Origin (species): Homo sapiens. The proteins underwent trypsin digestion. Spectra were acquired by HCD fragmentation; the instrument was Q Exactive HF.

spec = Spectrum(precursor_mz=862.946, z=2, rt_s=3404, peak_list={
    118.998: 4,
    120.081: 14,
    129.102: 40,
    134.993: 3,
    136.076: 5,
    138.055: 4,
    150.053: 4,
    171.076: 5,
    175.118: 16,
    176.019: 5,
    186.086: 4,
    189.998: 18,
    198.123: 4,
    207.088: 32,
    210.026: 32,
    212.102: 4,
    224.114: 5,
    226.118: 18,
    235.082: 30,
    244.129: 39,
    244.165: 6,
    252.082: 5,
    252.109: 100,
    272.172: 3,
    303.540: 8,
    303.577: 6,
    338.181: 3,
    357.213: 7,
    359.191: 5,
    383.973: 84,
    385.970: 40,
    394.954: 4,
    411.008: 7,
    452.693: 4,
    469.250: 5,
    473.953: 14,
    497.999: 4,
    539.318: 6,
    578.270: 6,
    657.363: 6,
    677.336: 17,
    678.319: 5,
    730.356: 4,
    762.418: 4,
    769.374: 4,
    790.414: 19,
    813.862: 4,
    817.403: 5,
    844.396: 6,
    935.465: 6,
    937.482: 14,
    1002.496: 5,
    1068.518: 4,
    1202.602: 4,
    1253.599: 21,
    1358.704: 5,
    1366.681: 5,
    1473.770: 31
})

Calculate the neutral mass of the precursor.
With 1.00728 as the proton mass, (m/z − 1.00728) × 2 = 1723.877 Da.

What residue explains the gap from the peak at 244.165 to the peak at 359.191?
The gap is 115.026, which matches asparagine (N) with deamidation, residue mass 115.027.

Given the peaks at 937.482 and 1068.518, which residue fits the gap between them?
gap=131.036; residue=methionine (M); residue mass=131.040

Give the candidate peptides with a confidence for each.
HNPTGAVLFMGQIN(+0.98)KP
Reliability: 98%
Runners-up: none close

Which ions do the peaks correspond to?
{"F immonium": 120.081, "a2": 224.114, "b2-NH3": 235.082, "y2": 244.165, "b2": 252.109, "int. IN(+0.98)K": 357.213, "y3": 359.191, "b9++": 469.250, "int. PTGAVL": 539.318, "b6": 578.270, "y6": 657.363, "b7": 677.336, "a8": 762.418, "b8": 790.414, "y8": 935.465, "b9": 937.482, "b10": 1068.518, "b12": 1253.599, "y13-H2O": 1358.704, "b13": 1366.681, "y14": 1473.770}

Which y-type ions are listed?
y2, y3, y6, y8 and y14.

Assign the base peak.
The ion observed at m/z 252.109 is b2. It represents the first 2 residues (HN), charge 1+.

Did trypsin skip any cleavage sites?
No missed sites.